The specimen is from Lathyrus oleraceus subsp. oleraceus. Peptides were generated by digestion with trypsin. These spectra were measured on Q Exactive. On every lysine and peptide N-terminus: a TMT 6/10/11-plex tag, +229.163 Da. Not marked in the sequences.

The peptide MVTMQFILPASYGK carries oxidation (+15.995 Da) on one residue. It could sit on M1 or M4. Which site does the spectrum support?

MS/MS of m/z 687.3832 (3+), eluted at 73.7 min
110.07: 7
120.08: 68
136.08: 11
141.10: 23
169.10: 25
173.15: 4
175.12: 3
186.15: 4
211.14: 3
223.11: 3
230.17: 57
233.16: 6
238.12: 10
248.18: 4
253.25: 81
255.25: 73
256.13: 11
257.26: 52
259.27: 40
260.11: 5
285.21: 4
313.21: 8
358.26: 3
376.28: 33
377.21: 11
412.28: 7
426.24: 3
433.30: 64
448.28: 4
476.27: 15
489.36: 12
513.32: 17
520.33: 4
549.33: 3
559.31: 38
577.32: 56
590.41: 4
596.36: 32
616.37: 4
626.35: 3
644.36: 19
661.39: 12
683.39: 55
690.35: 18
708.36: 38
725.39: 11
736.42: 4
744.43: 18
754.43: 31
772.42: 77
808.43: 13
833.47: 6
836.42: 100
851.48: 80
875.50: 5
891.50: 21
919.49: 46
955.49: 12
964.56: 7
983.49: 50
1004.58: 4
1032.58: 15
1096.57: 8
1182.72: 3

Putting the modification on M1 matches b1 at 377.21, b2 at 476.27 and b3 at 577.32; putting it on M4 does not. The peptide is M(+15.99)VTMQFILPASYGK; the site is M1.

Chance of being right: 0.99
Peak annotations: 836.42 -> b5 | 851.48 -> y6 | 772.42 -> b5-CH4SO | 120.08 -> imm. F | 433.30 -> y2 | 230.17 -> whole tag | 577.32 -> b3 | 683.39 -> y4 | 983.49 -> b6 | 919.49 -> b6-CH4SO | 708.36 -> b4 | 559.31 -> b3-H2O | 376.28 -> y1 | 596.36 -> y3 | 754.43 -> y5 | 169.10 -> int(PA) | 141.10 -> int(PA-CO) | 644.36 -> b4-CH4SO | 690.35 -> b4-H2O | 513.32 -> b3-CH4SO | 476.27 -> b2 | 1032.58 -> b7-CH4SO | 808.43 -> a5 | 955.49 -> a6 | 256.13 -> int(PAS) | 136.08 -> imm. Y | 377.21 -> b1 | 238.12 -> int(PAS-H2O) | 1096.57 -> b7 | 412.28 -> b2-CH4SO | 964.56 -> y7 | 833.47 -> y6-H2O | 260.11 -> int(MQ) | 736.42 -> y5-H2O | 448.28 -> a2 | 211.14 -> int(LP) | 358.26 -> y1-H2O | 549.33 -> a3 | 426.24 -> y6 2+